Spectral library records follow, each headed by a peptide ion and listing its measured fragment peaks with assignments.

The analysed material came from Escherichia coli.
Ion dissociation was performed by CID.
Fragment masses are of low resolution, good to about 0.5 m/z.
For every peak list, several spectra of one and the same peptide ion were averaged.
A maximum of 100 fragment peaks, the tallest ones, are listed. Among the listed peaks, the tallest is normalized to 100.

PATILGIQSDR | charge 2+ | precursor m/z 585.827
169.00 1
175.00 4 y1+
243.00 1
252.10 6 b3-H2O+
262.20 1
270.10 4 b3+
282.10 2
290.20 2
337.20 2
339.10 1
355.10 3 a4+
357.30 2
365.10 6 b4-H2O+
366.00 1 b4-H2O+ isotope
376.10 1
377.10 7 y3+
378.20 1 y3+ isotope
383.10 7 b4+
383.90 2
410.40 1
411.20 5
412.30 1
428.20 2
439.20 1
468.20 4 a5+
469.40 2
470.30 1
471.20 1
478.20 8 b5-H2O+
479.10 4 b5-H2O+ isotope
487.20 1
488.30 3
493.00 4
493.90 1
496.20 19 b5+
497.20 4 b5+ isotope
505.10 14 y4+
506.30 2 y4+ isotope
525.30 3
528.70 1
535.20 5 b6-H2O+
536.30 1 b6-H2O+ isotope
542.30 2
544.40 1
551.20 2
552.60 2
553.30 3 b6+
554.30 2
563.60 1
567.40 6
568.30 17
569.30 4
576.90 100 parent-H2O++
577.90 3
601.40 2
618.30 8 y5+
619.40 4 y5+ isotope
638.50 1
648.30 3 b7-H2O+
649.10 1
656.50 1
658.30 3 y6-NH3+
666.40 4 b7+
667.40 1 b7+ isotope
675.20 64 y6+
676.20 21 y6+ isotope
677.50 3
757.40 2
776.30 1
779.20 1
788.30 31 y7+
789.30 11 y7+ isotope
794.30 4 b8+
795.20 1 b8+ isotope
814.10 1
881.30 1
886.30 1
901.40 6 y8+
902.40 2 y8+ isotope
927.60 1
944.20 5
996.30 2
997.20 1
1002.30 10 y9+
1003.40 4 y9+ isotope
Probability: 99%

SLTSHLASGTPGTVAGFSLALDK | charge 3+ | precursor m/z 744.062
262.20 5 y2+
446.20 9 y4+
517.60 6
537.20 4
552.30 5
559.40 6 y5+
560.40 5
561.20 10 y11++
578.40 7
587.90 15
595.60 4
597.10 12
606.00 5 b13++
622.30 5
623.60 7
624.40 8
629.20 48
630.50 9
631.50 7
632.70 12
637.50 30
638.50 71 y13++
639.30 11
641.30 4
643.00 6
646.40 77 y6+
647.30 10 y6+ isotope
655.50 20 b14++
659.80 10
664.70 9
668.30 7
673.00 23
674.80 4
676.80 5
679.90 5
682.00 70 b15-H2O++
691.10 48 b15++
692.80 5
700.40 5
701.50 11
706.00 5
709.20 5
710.50 34 b7+ or b16-H2O++
711.60 9
712.70 5
714.00 5
717.60 15 y15++
761.90 6
771.40 5
784.10 21 b17-H2O++
793.30 34 y7+
794.40 5 y7+ isotope
797.50 7 b8+
809.60 5
819.20 12
822.60 6
827.60 13 b18-H2O++
830.40 6
836.50 14 b18++ or b9-H2O+
850.40 100 y8+
851.40 35 y8+ isotope
853.40 4
854.50 7 b9+
857.00 5
863.10 7
864.20 7
875.10 5
879.30 5
884.20 17 b19-H2O++
885.20 4
891.80 12
893.30 16 b19++
894.10 7
919.70 14 b20-H2O++
921.50 69 y9+
922.50 29 y9+ isotope
928.40 23 b20++
931.40 5
937.40 16 b10-H2O+
938.40 8 b10-H2O+ isotope
955.40 45 b10+
956.40 17 b10+ isotope
975.90 21
985.00 12
985.50 26 b21++
1002.70 5
1006.80 13
1009.50 5
1015.60 9 y21++
1020.60 12 y10+
1021.50 9 y10+ isotope
1027.50 75
1028.60 41
1029.50 11
1034.00 5
1042.60 16 b22++
1043.60 7
1117.50 8
1257.50 4
1258.60 4
Probability: 99%

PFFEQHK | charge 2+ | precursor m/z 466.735
147.00 2 y1+
217.00 19 a2+
218.10 2
245.00 17 b2+
246.10 2
266.10 2 y2-H2O+
284.20 2
344.80 1
377.10 1
379.70 1
392.10 3 b3+
393.50 3
394.30 4
395.20 3
402.70 3
408.90 2
412.10 4 y3+
413.20 1 y3+ isotope
418.30 8 y6++
423.30 1
448.40 2
449.30 3
457.90 100 parent-H2O++
458.90 3
521.10 5 b4+
522.10 1 b4+ isotope
523.30 3
541.20 7 y4+
542.20 3 y4+ isotope
560.30 1
649.30 2 b5+
670.20 15 y5-H2O+
671.20 6
688.20 53 y5+
689.20 17 y5+ isotope
786.20 12 b6+
787.20 5 b6+ isotope
804.30 6
805.30 3
817.30 2 y6-H2O+
818.30 1
835.30 9 y6+
836.30 4 y6+ isotope
Probability: 99%